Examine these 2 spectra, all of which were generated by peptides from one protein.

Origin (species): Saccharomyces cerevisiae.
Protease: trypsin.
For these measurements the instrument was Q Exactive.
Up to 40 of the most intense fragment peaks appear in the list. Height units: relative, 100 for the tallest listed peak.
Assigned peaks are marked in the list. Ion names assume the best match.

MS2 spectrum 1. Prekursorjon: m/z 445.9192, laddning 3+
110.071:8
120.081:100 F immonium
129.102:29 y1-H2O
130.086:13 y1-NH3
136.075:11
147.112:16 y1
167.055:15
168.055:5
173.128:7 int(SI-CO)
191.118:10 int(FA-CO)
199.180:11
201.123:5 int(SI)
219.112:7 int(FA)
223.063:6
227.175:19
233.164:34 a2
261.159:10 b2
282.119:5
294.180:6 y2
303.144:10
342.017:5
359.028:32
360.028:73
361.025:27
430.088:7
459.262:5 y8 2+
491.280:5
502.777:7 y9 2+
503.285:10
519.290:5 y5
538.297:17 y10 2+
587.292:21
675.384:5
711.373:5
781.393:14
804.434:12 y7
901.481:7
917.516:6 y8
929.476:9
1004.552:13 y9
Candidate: LFASIERPGAFK, probability 99%

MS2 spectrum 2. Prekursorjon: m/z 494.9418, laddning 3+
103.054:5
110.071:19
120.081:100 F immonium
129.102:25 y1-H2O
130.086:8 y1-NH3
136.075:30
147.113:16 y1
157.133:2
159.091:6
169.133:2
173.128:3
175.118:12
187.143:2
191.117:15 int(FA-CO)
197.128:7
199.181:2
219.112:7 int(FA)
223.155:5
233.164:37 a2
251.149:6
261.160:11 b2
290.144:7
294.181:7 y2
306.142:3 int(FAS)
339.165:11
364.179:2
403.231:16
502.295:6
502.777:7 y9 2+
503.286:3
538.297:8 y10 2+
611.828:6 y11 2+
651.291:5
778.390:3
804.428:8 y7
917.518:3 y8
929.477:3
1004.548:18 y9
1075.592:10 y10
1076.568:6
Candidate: FLFASIERPGAFK, probability 99%

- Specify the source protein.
  Arrestin-related trafficking adapter 3 (ALY2, P47029).

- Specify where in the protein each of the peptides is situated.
  FLFASIERPGAFK (316-328), LFASIERPGAFK (317-328).

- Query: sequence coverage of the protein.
  Together they cover 13 out of 1046 residues (1%).